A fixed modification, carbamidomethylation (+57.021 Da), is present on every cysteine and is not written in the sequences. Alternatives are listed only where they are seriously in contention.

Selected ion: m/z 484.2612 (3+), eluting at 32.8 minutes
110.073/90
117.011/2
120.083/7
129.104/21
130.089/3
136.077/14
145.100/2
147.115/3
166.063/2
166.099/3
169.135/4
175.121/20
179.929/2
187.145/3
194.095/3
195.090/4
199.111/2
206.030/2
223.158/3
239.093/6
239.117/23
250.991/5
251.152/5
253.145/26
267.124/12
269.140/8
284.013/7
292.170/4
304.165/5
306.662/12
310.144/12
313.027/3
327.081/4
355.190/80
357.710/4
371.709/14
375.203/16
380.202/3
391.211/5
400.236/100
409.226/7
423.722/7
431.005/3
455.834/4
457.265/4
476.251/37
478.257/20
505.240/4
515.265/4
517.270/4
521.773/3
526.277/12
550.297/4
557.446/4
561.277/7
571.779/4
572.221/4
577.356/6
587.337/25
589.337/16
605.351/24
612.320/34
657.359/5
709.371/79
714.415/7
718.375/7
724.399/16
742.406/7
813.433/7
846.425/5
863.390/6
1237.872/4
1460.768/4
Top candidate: HTLGPVHPPDPQR
Reliability: very strong
Modified residues: none
Molecular formula: C64H99N21O18
Theoretical neutral mass: 1449.7477 Da
Intensity explained: 67%
Bond coverage: 10 of 12
Taxon: Homo sapiens
Precursor neutral mass: 1449.762 Da
Order not fixed by the main ion series: P5-V6, P11-Q12
Annotated peaks: 175.12 [y1], 400.24 [y3], 515.27 [y4], 612.32 [y5], 306.66 [y5++], 709.37 [y6], 355.19 [y6++], 846.43 [y7], 423.72 [y7++], 550.30 [y10++], 657.36 [y12++], 239.12 [b2], 409.23 [b4], 605.35 [b6], 742.41 [b7], 371.71 [b7++], 526.28 [b10++], 391.21 [b4-H2O], 587.34 [b6-H2O], 724.40 [b7-H2O], 517.27 [b10-H2O++], 577.36 [a6], 714.42 [a7], 478.26 [p-H2O+++], 310.14 [internal-PPD], 110.07 [imm(H)]

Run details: The sample was obtained from Homo sapiens. The fragmentation method was HCD.